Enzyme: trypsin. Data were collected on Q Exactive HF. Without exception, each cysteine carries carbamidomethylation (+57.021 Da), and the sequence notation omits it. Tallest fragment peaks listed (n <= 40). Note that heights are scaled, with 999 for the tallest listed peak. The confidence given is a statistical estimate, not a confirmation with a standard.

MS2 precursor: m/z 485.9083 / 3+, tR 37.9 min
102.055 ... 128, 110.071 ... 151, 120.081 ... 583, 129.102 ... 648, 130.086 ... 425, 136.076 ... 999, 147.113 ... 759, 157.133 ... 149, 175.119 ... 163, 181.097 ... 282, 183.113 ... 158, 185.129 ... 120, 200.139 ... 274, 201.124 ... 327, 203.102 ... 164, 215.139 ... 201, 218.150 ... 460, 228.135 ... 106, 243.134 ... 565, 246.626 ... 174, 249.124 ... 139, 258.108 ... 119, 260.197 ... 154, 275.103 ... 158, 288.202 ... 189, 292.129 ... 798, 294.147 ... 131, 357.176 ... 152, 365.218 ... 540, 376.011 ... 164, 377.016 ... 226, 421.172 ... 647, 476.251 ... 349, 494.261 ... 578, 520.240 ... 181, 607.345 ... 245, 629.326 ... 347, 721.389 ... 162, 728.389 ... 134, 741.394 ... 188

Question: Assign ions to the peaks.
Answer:
m/z 147.113: y1 +K
m/z 218.150: y2 +A
m/z 365.218: y3 +F
m/z 183.113: y3++
m/z 494.261: y4 +E
m/z 607.345: y5 +L
m/z 721.389: y6 +N
m/z 292.129: b2 +YQ
m/z 421.172: b3 +E
m/z 520.240: b4 +V
m/z 129.102: y1-H2O
m/z 130.086: y1-NH3
m/z 200.139: y2-H2O
m/z 201.124: y2-NH3
m/z 476.251: y4-H2O
m/z 275.103: b2-NH3
m/z 215.139: internal LE-CO
m/z 228.135: internal NL
m/z 243.134: internal LE
m/z 258.108: internal QE
m/z 357.176: internal QEV
m/z 102.055: immonium E
m/z 120.081: immonium F
m/z 136.076: immonium Y

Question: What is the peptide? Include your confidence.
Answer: YQEVTNNLEFAK
Probability: 0.99

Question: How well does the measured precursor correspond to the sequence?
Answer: The calculated m/z equals 485.9087; accordingly, the error equals -0.7 ppm.

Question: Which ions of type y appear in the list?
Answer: y1, y2, y3, y4, y5 and y6.